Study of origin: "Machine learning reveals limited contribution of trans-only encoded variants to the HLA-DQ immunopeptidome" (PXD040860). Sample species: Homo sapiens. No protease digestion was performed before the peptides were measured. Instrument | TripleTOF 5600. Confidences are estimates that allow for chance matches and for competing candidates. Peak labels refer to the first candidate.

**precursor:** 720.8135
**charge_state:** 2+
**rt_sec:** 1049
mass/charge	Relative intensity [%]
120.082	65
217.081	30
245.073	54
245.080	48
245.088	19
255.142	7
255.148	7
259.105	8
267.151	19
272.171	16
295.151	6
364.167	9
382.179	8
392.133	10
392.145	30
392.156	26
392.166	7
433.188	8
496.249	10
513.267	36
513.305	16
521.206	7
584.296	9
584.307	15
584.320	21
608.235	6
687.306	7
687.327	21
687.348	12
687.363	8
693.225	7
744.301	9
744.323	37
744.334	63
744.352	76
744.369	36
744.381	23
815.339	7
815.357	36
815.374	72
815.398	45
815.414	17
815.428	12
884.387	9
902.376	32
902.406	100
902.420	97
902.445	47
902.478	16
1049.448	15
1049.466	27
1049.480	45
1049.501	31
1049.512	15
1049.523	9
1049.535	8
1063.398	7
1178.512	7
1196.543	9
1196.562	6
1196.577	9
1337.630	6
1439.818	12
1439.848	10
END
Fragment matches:
120.082: immonium F
217.081: a_2
245.080: b_2
255.148: y_2-NH3
272.171: y_2
364.167: y_8-NH3 2+
382.179: internal-FFS
392.145: b_3
496.249: y_5-NH3
521.206: b_4-H2O
584.320: y_6
608.235: b_5-H2O
687.327: y_7
744.352: y_8
815.374: y_9
884.387: y_10-H2O
902.420: y_10
1049.480: y_11
1196.543: y_12
Rank 1: DEFFSAGCAPGSPR
Confidence in the match: 99%
Other contenders: none found
Mods: none; Error: -1.1 ppm; Share of listed intensity explained: 39%; Bonds covered: 8 of 13; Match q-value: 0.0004; From protein: Serotransferrin (TF, Q29443); Protein's organism: Bos taurus